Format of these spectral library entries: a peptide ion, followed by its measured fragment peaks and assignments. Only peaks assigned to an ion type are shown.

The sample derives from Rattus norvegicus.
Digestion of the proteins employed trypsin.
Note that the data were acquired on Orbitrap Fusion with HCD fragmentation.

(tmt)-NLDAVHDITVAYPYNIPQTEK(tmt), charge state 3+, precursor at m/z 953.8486
136.076/0.11 <Imm-Y>
201.123/0.04 <int TV>
226.119/0.07 <int PQ>
230.170/0.53 <tag ion>
233.128/0.17 <int YP-CO>
253.093/0.27 <int HD>
261.123/0.12 <int YP>
344.214/0.05 <b1>
352.162/0.04 <int VHD>
366.179/0.03 <int HDI>
375.167/0.23 <int PYN>
376.276/0.24 <y1>
423.199/0.03 <int DAVH>
429.303/0.03 <a2>
440.248/0.18 <b6(2+)>
457.297/0.04 <b2>
488.757/0.03 <b7-H2O(2+)>
497.762/1.00 <b7(2+)>
505.318/0.07 <y2>
554.303/0.10 <b8(2+)>
572.325/0.42 <b3>
595.822/0.41 <b9-H2O(2+)>
604.828/0.09 <b9(2+)>
606.366/0.15 <y3>
615.367/0.04 <a4>
643.362/0.53 <b4>
654.364/0.03 <b10(2+)>
689.881/0.05 <b11(2+)>
714.435/0.11 <a5>
717.398/0.04 <y4-NH3>
734.425/0.05 <y4>
742.430/0.67 <b5>
813.470/0.04 <y5-H2O>
831.477/0.40 <y5>
851.497/0.03 <a6>
879.489/0.04 <b6>
994.515/0.11 <b7>
1190.640/0.04 <b9-H2O>
Reliability: 0.99

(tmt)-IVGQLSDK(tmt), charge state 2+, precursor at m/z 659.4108
186.087/0.01 <int GQ>
230.170/1.00 <tag ion>
285.156/0.02 <int VGQ>
315.259/0.32 <a1>
343.255/0.36 <b1>
376.276/0.19 <y1>
414.328/0.04 <a2>
442.323/0.14 <b2>
499.345/0.08 <b3>
599.409/0.07 <a4>
627.403/0.09 <b4>
673.409/0.02 <y4-H2O>
691.420/0.09 <y4>
802.451/0.02 <y5-NH3>
819.479/0.03 <y5>
876.500/0.15 <y6>
942.546/0.03 <b7>
957.559/0.01 <y7-H2O>
975.568/0.17 <y7>
Reliability: 0.98

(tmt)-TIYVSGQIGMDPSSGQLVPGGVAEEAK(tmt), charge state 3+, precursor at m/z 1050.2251
136.076/0.13 <Imm-Y>
155.082/0.09 <int PG>
157.097/0.10 <int GV>
167.082/0.11 <int PS-H2O>
185.092/0.17 <int PS>
186.087/0.12 <int GQ>
212.103/0.23 <int PGG>
213.087/0.07 <int DP>
230.171/1.00 <tag ion>
254.113/0.07 <int PSS-H2O>
272.124/0.08 <int PSS>
273.120/0.10 <int SGQ>
311.172/0.13 <int VPGG>
331.219/0.21 <b1>
376.278/0.42 <y1>
382.210/0.07 <int PGGVA>
416.309/0.07 <a2>
444.304/0.30 <b2>
447.315/0.27 <y2>
457.205/0.08 <int PSSGQ>
576.357/0.17 <y3>
579.374/0.11 <a3>
607.367/0.49 <b3>
705.402/0.20 <y4>
706.437/0.32 <b4>
776.440/0.15 <y5>
793.468/0.18 <b5>
850.491/0.10 <b6>
978.547/0.39 <b7>
989.547/0.09 <y8>
1086.600/0.52 <y9>
1091.628/0.14 <b8>
1148.650/0.09 <b9>
1394.716/0.13 <b11>
1395.724/0.13 <b11 13C>
Reliability: 0.99

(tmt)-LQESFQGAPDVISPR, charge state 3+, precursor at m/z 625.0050
120.081/0.75 <Imm-F>
158.092/0.04 <y1-NH3>
175.119/0.08 <y1>
185.092/0.10 <int SP>
186.087/0.08 <int QG>
213.087/0.39 <int PD>
230.170/0.22 <tag ion>
255.145/0.24 <y2-NH3>
272.172/0.13 <y2>
276.134/0.08 <int FQ>
312.155/0.28 <int PDV>
315.259/0.08 <a1>
342.177/0.13 <y3-NH3>
343.255/0.30 <b1>
359.204/0.17 <y3>
392.222/0.12 <y7(2+)>
443.318/0.05 <a2>
471.313/0.37 <b2>
472.288/0.25 <y4>
512.272/0.05 <int PDVIS>
571.356/0.79 <y5>
600.356/0.58 <b3>
659.394/0.15 <a4>
669.378/0.48 <b4-H2O>
686.384/0.39 <y6>
687.388/0.99 <b4>
783.436/1.00 <y7>
806.461/0.24 <a5>
816.446/0.11 <b5-H2O>
834.457/0.30 <b5>
854.473/0.06 <y8>
911.494/0.39 <y9>
934.522/0.04 <a6>
962.515/0.14 <b6>
1002.512/0.04 <b7-NH3>
1019.536/0.21 <b7>
1022.527/0.07 <y10-NH3>
1039.553/0.05 <y10>
1062.578/0.05 <a8>
1090.572/0.05 <b8>
Reliability: 0.99

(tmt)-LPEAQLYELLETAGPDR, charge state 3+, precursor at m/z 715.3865
136.076/0.48 <Imm-Y>
158.092/0.04 <y1-NH3>
175.119/0.32 <y1>
185.092/0.05 <int PD-CO>
200.103/0.05 <int AQ>
213.087/0.07 <int PD>
215.139/0.06 <int EL-CO>
230.170/0.18 <tag ion>
243.134/0.05 <int EL>
249.160/0.06 <int LY-CO>
265.118/0.07 <int YE-CO>
270.108/0.07 <int GPD>
273.119/0.05 <y2-NH3>
277.155/0.05 <int LY>
293.113/0.22 <int YE>
315.259/0.09 <a1>
343.254/0.35 <b1>
370.172/0.14 <y3-NH3>
387.199/0.09 <y3>
406.197/0.06 <int LYE>
426.199/0.05 <int PEAQ>
427.194/0.18 <y4-NH3>
444.220/0.36 <y4>
498.230/0.05 <y5-NH3>
515.257/0.20 <y5>
541.355/0.04 <a3>
569.350/0.51 <b3>
612.392/0.04 <a4>
616.305/0.31 <y6>
640.387/0.34 <b4>
727.337/0.07 <y7-H2O>
740.451/0.12 <a5>
745.347/0.30 <y7>
768.445/1.00 <b5>
853.533/0.08 <a6>
858.431/0.24 <y8>
881.529/0.50 <b6>
971.514/0.16 <y9>
1044.592/0.08 <b7>
1082.546/0.05 <y10-H2O>
1100.557/0.11 <y10>
1173.635/0.21 <b8>
1263.620/0.07 <y11>
Reliability: 0.99

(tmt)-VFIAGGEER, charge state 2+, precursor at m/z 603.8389
120.081/0.08 <Imm-F>
158.092/0.14 <y1-NH3>
175.119/0.50 <y1>
187.071/0.05 <int GE>
230.170/1.00 <tag ion>
233.165/0.09 <int FI-CO>
244.093/0.05 <int GGE>
261.160/0.05 <int FI>
287.135/0.10 <y2-NH3>
301.244/0.34 <a1>
304.162/0.52 <y2>
315.130/0.05 <int AGGE>
329.239/0.44 <b1>
373.136/0.04 <int GGEE>
448.312/0.08 <a2>
476.307/0.51 <b2>
530.221/0.07 <y5-NH3>
547.247/0.10 <y5>
561.397/0.10 <a3>
589.392/0.36 <b3>
601.258/0.09 <y6-NH3>
618.284/0.19 <y6>
660.429/0.20 <b4>
717.450/0.13 <b5>
731.368/0.15 <y7>
774.471/0.19 <b6>
861.410/0.04 <y8-NH3>
875.519/0.12 <a7>
878.436/0.44 <y8>
903.514/0.18 <b7>
Reliability: 0.99